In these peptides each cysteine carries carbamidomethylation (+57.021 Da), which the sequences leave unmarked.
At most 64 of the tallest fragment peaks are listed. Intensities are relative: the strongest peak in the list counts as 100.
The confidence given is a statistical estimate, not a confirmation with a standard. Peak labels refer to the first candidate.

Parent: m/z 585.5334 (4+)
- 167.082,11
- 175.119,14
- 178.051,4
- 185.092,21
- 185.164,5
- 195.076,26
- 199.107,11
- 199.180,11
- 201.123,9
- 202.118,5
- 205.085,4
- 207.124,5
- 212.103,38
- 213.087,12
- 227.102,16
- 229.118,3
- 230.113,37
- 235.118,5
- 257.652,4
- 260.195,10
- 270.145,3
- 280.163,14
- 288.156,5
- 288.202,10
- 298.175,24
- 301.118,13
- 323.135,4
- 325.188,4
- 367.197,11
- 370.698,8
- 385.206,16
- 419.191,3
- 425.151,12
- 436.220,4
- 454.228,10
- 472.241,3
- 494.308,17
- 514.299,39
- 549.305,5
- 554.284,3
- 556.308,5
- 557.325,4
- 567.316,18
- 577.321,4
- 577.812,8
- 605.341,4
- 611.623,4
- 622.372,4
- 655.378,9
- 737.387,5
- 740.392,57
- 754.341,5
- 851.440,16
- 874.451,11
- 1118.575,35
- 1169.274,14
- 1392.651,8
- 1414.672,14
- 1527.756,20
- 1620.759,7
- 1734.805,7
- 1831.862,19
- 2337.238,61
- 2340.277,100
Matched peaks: {"y1": 175.119, "y2": 288.202, "y3++": 202.118, "b2": 201.123, "b3": 288.156, "b4": 385.206, "b12": 1392.651, "b13++": 754.341, "y5-NH3": 554.284, "b3-H2O": 270.145, "b4-H2O": 367.197}
Likeliest peptide: SLSPVFNHTM(ox)VYDGFGPADLR
P(correct): 90%
Modified residues: oxidation on M10 | Molecular formula: C105H155N27O32S | Theoretical neutral mass: 2338.1052 Da | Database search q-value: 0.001 | Species: Homo sapiens | Precursor neutral mass: 2338.104 Da | Order not fixed by the main ion series: S1-L2, V5-Y12, G14-A18

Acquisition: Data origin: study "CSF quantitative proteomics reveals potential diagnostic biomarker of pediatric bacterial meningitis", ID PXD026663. Taxon: Homo sapiens. Sample details: material: cerebrospinal fluid. The protein sample was treated with trypsin for digestion. Spectra were acquired on Q Exactive. Multiply charged fragments may be listed at their singly charged m/z, since the data were charge-deconvoluted.